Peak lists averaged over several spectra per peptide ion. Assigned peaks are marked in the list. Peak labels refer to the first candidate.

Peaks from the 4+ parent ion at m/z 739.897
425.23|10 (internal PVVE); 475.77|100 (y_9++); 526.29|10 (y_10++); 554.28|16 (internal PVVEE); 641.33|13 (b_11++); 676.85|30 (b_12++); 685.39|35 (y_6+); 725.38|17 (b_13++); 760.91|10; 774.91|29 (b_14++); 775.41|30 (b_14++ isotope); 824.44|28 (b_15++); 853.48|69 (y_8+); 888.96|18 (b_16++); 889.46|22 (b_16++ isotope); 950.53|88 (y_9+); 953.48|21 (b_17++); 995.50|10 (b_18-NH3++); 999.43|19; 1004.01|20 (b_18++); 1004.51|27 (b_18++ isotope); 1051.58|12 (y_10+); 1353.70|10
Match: TKPLHWLSGNFAPVVEETPPAPNLSVR (confidence 90%)
Modified residues: none
Monoisotopic mass: 2955.5607 Da
Bonds covered: 10 of 26
Residues whose order the peaks leave open: T1-F11, P20-A21, P22-R27

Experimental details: Species of origin: Zea mays. Peptide fragmentation: CID.